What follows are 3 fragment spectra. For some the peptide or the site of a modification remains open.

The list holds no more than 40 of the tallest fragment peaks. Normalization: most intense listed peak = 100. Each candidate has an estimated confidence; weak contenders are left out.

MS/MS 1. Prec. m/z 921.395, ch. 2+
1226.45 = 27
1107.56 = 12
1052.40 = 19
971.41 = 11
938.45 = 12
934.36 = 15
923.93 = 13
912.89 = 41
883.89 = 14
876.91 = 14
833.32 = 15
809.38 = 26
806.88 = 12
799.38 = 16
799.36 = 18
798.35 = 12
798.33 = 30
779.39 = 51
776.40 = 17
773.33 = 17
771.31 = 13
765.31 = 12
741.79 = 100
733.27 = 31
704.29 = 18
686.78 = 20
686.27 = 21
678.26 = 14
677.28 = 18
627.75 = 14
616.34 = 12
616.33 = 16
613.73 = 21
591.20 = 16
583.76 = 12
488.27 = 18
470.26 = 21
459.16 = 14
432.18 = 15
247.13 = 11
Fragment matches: 247.13 = y2 +LD; 488.27 = y4 +QL; 616.33 = y5 +Q; 779.39 = y6 +Y; 591.20 = b5; 833.32 = b7 +QN; 934.36 = b8 +T; 1226.45 = b10 +EY; 470.26 = y4-H2O; 912.89 = parent-NH3^2
Rank 1: AETEC[+57.0215]QNTEYQQLLD
Confidence: 99%
Molecular formula: C75H116N20O32S
Bonds covered: 7 of 14
Organism: Homo sapiens
Termini: one end was not made by the enzyme

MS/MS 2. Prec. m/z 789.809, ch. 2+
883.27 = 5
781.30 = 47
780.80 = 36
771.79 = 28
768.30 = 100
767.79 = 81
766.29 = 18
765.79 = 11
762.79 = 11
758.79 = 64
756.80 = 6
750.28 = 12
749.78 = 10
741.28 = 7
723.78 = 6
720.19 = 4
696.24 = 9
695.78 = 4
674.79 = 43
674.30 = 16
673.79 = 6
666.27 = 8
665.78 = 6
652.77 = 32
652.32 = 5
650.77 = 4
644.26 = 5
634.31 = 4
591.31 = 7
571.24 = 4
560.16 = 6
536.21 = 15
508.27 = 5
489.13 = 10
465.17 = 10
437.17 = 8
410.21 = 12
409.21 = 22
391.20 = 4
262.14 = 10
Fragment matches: 262.14 = y2 +DK; 409.21 = y3 +F; 508.27 = y4 +V; 489.13 = b4; 560.16 = b5 +A; 720.19 = b6 +C[+57.0215]; 883.27 = b7 +Y; 391.20 = y3-H2O; 591.31 = y5-H2O; 780.80 = parent-H2O^2; 781.30 = parent-NH3^2
Rank 1: DDPHAC[+57.0215]YSTVFDK, carrying an aluminium ion in place of three protons (+23.958 Da) at an undetermined site
Confidence: 75%

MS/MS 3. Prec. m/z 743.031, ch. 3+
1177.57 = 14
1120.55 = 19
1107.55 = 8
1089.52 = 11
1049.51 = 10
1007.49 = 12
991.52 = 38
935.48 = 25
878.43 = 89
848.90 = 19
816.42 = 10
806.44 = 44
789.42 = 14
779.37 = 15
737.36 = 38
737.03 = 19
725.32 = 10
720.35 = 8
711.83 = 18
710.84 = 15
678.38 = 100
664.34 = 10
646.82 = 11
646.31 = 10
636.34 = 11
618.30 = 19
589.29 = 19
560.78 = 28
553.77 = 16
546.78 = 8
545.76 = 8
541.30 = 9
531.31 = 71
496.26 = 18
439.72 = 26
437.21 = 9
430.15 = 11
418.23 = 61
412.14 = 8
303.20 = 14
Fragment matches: 991.52 = y8; 496.26 = y8^2; 1120.55 = y9 +E; 560.78 = y9^2; 1089.52 = b10-H2O; 737.03 = parent-H2O^3; 737.36 = parent-NH3^3
Rank 1: N[+0.9840]TM[+15.9949]TDSTILLEDVQKMKDK
Confidence: 15%
Could also be: NTM[+15.9949]TDSTILLEDVQKMKDK as its M+1 isotope - 15%

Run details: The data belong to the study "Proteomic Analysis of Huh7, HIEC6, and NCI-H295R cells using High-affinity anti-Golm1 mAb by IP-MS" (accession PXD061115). Organism: Homo sapiens. Recorded for this sample: strain: NCI-H295R; treatment: anti-Golm1 (GP73) antibody pull-down; extract: immunoprecipitation. Protease for the digest: trypsin. Recorded on Bruker Daltonics timsTOF series.